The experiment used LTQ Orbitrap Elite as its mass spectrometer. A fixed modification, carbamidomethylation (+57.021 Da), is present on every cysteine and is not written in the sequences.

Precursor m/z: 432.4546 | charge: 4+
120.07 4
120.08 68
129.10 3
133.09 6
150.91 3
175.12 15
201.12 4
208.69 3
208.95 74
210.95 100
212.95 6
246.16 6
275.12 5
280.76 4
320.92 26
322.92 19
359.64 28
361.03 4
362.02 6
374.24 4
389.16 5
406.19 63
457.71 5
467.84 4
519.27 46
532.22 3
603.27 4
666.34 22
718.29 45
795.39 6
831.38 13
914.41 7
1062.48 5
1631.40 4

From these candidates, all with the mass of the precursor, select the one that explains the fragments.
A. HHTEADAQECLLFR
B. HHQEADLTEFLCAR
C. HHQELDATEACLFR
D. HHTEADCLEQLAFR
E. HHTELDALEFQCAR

Choice B, HHQEADLTEFLCAR.

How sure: 99%
Ion assignments:
* 120.08 = F immonium
* 175.12 = y1
* 246.16 = y2
* 275.12 = b2
* 359.64 = b6++
* 389.16 = y3-NH3
* 406.19 = y3
* 457.71 = b8-H2O++
* 519.27 = y4
* 532.22 = b4
* 603.27 = b5
* 666.34 = y5
* 718.29 = b6
* 795.39 = y6
* 831.38 = b7
* 914.41 = b8-H2O